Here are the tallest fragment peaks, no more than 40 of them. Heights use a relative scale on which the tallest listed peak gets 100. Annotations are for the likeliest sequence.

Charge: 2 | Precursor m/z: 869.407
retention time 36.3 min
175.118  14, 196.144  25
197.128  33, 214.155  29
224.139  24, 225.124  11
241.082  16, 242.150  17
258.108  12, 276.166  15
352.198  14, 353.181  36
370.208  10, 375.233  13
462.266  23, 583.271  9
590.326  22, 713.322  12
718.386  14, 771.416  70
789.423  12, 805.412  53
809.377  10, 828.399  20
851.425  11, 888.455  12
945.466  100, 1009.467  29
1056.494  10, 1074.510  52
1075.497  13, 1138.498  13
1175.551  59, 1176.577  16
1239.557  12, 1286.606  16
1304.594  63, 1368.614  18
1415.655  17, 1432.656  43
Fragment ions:
945.466	y9-64
805.412	y7
1074.510	y10-64
1432.656	y13-64
353.181	b3-17
1009.467	y9
214.155	a2
224.139	b2-18
462.266	y4
590.326	y5
1368.614	y12
242.150	b2
276.166	y2
718.386	y6
175.118	y1
352.198	b3-18
375.233	y3
1138.498	y10
1239.557	y11
888.455	y8-64
225.124	b2-17
370.208	b3
583.271	b5-17
Shortlist:
1. QLQETEGM[Oxidation]SQQSVTR - confident, 99%
Modified residues: oxidation on M8 | Elemental formula: C68H116N22O29S | Matched intensity: 59% | Cleavages seen: 12 of 14 | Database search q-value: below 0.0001 | Protein: Paramyosin (g.30974, A0A1B6H3A7)

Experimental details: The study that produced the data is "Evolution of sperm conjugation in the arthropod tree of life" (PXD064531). The sample: organism: Cuerna striata; material: spermatostyles (pooled from several males); extract: SDS-PAGE gel slice, in-gel tryptic digest; fraction: gel slice 2. enzyme=trypsin. Mass spectrometer used: Orbitrap Fusion Lumos.